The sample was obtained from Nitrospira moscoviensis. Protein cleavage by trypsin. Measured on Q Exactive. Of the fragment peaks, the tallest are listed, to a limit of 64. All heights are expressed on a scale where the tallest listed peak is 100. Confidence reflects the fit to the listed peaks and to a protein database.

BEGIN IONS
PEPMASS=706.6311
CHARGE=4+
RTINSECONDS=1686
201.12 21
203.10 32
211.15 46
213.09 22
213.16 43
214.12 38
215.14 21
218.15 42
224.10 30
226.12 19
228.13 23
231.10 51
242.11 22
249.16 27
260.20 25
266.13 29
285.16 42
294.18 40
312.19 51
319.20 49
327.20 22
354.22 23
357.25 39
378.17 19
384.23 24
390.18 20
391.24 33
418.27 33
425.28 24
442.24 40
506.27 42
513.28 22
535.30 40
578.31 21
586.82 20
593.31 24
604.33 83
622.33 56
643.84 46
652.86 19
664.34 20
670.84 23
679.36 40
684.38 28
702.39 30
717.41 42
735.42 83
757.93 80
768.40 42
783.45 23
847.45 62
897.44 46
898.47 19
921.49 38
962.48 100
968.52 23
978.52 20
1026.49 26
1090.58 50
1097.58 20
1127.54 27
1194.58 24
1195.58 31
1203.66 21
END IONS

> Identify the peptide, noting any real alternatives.
- LGVHQSLWGTTEPLTLKN(deam)GSVGEVTAK (confident)

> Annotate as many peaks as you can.
201.12 = y2-17 | 218.15 = y2 | 294.18 = PLT-18 internal | 312.19 = PLT internal | 319.20 = y3 | 418.27 = y4 | 425.28 = PLTL internal | 535.30 = b5 | 604.33 = y6 | 622.33 = b6 | 652.86 = y13^2 | 717.41 = b7-18 | 735.42 = b7 | 757.93 = y15^2 | 847.45 = y9 | 921.49 = b8 | 962.48 = y10 | 978.52 = b9 | 1090.58 = y11 | 1203.66 = y12